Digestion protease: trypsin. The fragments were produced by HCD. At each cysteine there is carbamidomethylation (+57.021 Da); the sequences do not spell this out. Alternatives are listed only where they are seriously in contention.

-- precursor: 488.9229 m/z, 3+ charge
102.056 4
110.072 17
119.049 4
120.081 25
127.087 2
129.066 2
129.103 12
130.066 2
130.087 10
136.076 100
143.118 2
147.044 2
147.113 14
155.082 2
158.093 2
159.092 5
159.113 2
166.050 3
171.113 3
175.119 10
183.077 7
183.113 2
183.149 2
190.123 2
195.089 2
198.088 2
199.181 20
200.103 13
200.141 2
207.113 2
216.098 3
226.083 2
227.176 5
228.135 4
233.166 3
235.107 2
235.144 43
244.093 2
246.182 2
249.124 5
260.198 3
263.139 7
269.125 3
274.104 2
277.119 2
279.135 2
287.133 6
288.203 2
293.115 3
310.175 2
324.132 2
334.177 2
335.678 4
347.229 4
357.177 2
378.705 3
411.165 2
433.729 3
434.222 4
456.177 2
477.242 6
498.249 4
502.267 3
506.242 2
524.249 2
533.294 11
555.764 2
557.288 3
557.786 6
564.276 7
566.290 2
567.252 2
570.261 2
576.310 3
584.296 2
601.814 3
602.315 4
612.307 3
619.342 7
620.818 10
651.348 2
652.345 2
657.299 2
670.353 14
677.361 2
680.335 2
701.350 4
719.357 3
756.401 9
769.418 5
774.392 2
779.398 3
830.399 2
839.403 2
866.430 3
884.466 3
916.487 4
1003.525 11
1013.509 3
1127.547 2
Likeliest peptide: YVAQSFVHGESLK
Match probability: 99%
Modified residues: none; Molecular formula: C67H101N17O20; Precursor error: +4.1 ppm; Explained intensity: 63%; Cleavages seen: 11 of 12; Measured neutral mass: 1463.747 Da
Peak annotations: 147.113 -> y(1); 260.198 -> y(2); 347.229 -> y(3); 533.294 -> y(5); 670.353 -> y(6); 335.678 -> y(6)++; 769.418 -> y(7); 916.487 -> y(8); 1003.525 -> y(9); 502.267 -> y(9)++; 566.290 -> y(10)++; 601.814 -> y(11)++; 651.348 -> y(12)++; 263.139 -> b(2); 334.177 -> b(3); 129.103 -> y(1)-H2O; 130.087 -> y(1)-NH3; 652.345 -> y(6)-H2O; 557.288 -> y(10)-H2O++; 557.786 -> y(10)-NH3++; 235.144 -> a(2); 143.118 -> internal-VA-CO; 171.113 -> internal-VA; 195.089 -> internal-HG; 198.088 -> internal-QS-H2O; 200.103 -> internal-AQ; 207.113 -> internal-SF-CO; 216.098 -> internal-QS; 235.107 -> internal-SF; 269.125 -> internal-AQS-H2O; 274.104 -> internal-GES; 287.133 -> internal-AQS; 324.132 -> internal-HGE; 411.165 -> internal-HGES; 102.056 -> Imm-E; 110.072 -> Imm-H; 120.081 -> Imm-F; 136.076 -> Imm-Y; 602.315 -> y(11)++ 13C
Apparently also in the isolation window: IILNEQHETTIR/3 at m/z 489.61, with 175.119 -> y(1); 227.176 -> b(2); 288.203 -> y(2); 619.342 -> y(5); 756.401 -> y(6); 884.466 -> y(7); 1013.509 -> y(8); 1127.547 -> y(9)